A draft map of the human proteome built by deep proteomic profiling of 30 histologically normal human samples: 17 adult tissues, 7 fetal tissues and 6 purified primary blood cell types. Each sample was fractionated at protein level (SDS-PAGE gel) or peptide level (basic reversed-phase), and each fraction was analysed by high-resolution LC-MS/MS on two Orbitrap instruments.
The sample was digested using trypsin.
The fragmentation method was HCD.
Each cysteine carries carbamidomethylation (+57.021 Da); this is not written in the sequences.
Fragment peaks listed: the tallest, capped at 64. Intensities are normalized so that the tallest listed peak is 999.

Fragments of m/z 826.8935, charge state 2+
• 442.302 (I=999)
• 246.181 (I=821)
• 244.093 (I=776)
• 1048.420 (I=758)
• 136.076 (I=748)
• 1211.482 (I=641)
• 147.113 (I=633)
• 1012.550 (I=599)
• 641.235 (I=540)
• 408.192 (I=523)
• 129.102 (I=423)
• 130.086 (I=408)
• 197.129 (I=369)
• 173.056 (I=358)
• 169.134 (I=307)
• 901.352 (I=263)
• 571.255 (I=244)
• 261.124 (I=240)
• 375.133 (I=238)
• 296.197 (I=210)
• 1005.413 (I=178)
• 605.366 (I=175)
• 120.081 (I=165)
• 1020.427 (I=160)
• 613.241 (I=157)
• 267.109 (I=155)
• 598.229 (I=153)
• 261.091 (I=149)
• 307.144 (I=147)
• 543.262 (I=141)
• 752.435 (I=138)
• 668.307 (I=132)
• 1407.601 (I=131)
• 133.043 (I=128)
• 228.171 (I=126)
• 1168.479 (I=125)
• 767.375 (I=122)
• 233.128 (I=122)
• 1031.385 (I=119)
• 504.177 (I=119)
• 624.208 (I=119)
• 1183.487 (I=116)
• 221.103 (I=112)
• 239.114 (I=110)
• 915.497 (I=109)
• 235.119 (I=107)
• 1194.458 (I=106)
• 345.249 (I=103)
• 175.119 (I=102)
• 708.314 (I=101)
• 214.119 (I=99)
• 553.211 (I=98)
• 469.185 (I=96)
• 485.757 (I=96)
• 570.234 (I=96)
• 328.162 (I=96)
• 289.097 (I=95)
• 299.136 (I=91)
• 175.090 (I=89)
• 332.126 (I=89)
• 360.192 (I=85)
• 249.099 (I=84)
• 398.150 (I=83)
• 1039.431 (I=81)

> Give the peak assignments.
| m/z | ion |
|---|---|
| 147.113 | y1 |
| 246.181 | y2 |
| 345.249 | y3 |
| 442.302 | y4 |
| 605.366 | y5 |
| 752.435 | y6 |
| 915.497 | y7 |
| 1012.550 | y8 |
| 173.056 | b1 |
| 244.093 | b2 |
| 375.133 | b3 |
| 504.177 | b4 |
| 641.235 | b5 |
| 901.352 | b7 |
| 1048.420 | b8 |
| 1211.482 | b9 |
| 1407.601 | b11 |
| 129.102 | y1-18 |
| 130.086 | y1-17 |
| 228.171 | y2-18 |
| 613.241 | a5 |
| 1020.427 | a8 |
| 1183.487 | a9 |
| 169.134 | PV-28 internal |
| 197.129 | PV internal |
| 233.128 | PY-28 internal |
| 235.119 | HP internal |
| 239.114 | EH-28 internal |
| 249.099 | EH-18 internal |
| 261.091 | ME internal |
| 261.124 | PY internal |
| 267.109 | EH internal |
| 296.197 | PVV internal |
| 332.126 | AME internal |
| 360.192 | YPV internal |
| 398.150 | MEH internal |
| 408.192 | PYF internal |
| 469.185 | AMEH internal |
| 571.255 | PYFY internal |
| 668.307 | PYFYP internal |
| 767.375 | PYFYPV internal |
| 120.081 | imm. F |
| 136.076 | imm. Y |

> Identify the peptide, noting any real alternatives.
1) [Carbamyl]-EAMEHPYFYPVVK - 0.99

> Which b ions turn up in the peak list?
b1, b2, b3, b4, b5, b7, b8, b9 and b11.

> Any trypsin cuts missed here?
Zero missed sites.